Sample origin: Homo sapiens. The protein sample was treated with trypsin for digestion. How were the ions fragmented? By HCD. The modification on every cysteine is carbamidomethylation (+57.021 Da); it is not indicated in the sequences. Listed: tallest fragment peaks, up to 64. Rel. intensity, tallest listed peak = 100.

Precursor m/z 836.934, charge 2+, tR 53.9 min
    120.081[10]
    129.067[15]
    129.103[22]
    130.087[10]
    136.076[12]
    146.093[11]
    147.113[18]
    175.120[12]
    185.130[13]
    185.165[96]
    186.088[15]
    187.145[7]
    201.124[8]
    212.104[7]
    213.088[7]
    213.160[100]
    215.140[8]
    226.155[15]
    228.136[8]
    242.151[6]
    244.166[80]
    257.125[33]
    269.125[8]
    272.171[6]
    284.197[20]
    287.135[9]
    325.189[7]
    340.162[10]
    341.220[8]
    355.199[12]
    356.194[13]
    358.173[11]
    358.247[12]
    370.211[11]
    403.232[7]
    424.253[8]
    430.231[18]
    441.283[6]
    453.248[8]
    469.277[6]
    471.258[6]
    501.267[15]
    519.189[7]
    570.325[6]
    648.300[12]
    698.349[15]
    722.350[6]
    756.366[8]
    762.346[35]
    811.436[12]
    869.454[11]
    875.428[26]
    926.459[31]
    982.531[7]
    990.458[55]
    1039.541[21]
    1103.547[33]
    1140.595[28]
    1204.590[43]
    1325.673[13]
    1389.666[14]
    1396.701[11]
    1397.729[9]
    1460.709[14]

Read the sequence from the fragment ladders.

At charge 2+, a precursor m/z of 836.934 gives a neutral mass of 1671.853 Da.

Starting from water plus a proton (19.018), the y series reads from the C-terminus:
y1 147.113: +128.095 = K
y2 244.166: +97.053 = P
y 430.231: +186.065 = a gap that could be W, or A + D, or E + G
y 501.267: +71.036 = A
y 648.300: +147.033 = M(+15.99)
y 762.346: +114.046 = N
y 875.428: +113.082 = L/I
y 990.458: +115.030 = D
y 1103.547: +113.089 = L/I
y 1204.590: +101.043 = T
y 1389.666: +185.076 = a gap that could be A + N, or G + Q
y 1460.709: +71.043 = A
What is left from the last y ion to MH+: 212.15 = a gap that could be L/I + V

From a start of one proton (1.007), the b ions read from the N-terminal end:
b2 213.160: +212.153 = a gap that could be L/I + V
b3 284.197: +71.037 = A
b4 341.220: +57.023 = G
b5 469.277: +128.057 = Q
b6 570.325: +101.048 = T

Putting the steps together: <212.153>AGQTLDLNM(ox)A<186.065>PK. This is not a full sequence. L is written for L/I.

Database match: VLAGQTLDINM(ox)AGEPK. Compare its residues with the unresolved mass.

Gap 212.153 -> VL (212.152)
Gap 186.065 -> GE (186.064)
Peptide mass: 1671.850 Da (calculated).

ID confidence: high
Interpreted peaks: 147.11 -> y1 | 244.17 -> y2 | 430.23 -> y4 | 501.27 -> y5 | 648.30 -> y6 | 762.35 -> y7 | 875.43 -> y8 | 990.46 -> y9 | 1103.55 -> y10 | 1204.59 -> y11 | 1389.67 -> y13 | 1460.71 -> y14 | 213.16 -> b2 | 284.20 -> b3 | 341.22 -> b4 | 469.28 -> b5 | 570.33 -> b6 | 129.10 -> y1-H2O | 130.09 -> y1-NH3 | 226.16 -> y2-H2O | 355.20 -> y3-H2O | 698.35 -> y7-CH4SO | 811.44 -> y8-CH4SO | 926.46 -> y9-CH4SO | 1039.54 -> y10-CH4SO | 1140.60 -> y11-CH4SO | 1325.67 -> y13-CH4SO | 1396.70 -> y14-CH4SO | 722.35 -> y14-NH3²⁺ | 185.17 -> a2 | 441.28 -> a5 | 129.07 -> internal AG | 185.13 -> internal LA | 186.09 -> internal GQ | 187.15 -> internal TL-CO | 215.14 -> internal TL | 228.14 -> internal IN | 242.15 -> internal LAG | 257.13 -> internal AGQ | 269.13 -> internal GQT-H2O | 287.14 -> internal GQT | 358.17 -> internal AGQT | 370.21 -> internal LAGQ